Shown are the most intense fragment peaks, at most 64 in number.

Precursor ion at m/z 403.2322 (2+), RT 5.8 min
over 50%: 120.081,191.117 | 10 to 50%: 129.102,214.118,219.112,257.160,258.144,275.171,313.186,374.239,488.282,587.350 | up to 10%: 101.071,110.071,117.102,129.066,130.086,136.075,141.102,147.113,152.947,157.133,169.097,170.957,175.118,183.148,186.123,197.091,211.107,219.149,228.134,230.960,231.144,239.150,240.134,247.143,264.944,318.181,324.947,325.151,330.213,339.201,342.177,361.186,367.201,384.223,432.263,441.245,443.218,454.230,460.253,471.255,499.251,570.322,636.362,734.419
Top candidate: AFVNVQK [very high]
Modified residues: none | Molecular formula: C37H60N10O10 | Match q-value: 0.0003 | Residues the ladder does not order: none
Fragment ions:
101.071 immonium Q
120.081 immonium F
129.102 y(1)-18
130.086 y(1)-17
147.113 y(1)
186.123 VN-28 internal
191.117 a(2)
214.118 VN internal
219.112 b(2)
219.149 FV-28 internal
228.134 VQ internal
247.143 FV internal
257.160 y(2)-18
258.144 y(2)-17
275.171 y(2)
313.186 VNV internal
318.181 b(3)
342.177 NVQ internal
361.186 FVN internal
374.239 y(3)
441.245 VNVQ internal
460.253 FVNV internal
471.255 y(4)-17
488.282 y(4)
570.322 y(5)-17
587.350 y(5)
734.419 y(6)

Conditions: Proteolysis: trypsin. The instrument used was Orbitrap Fusion Lumos.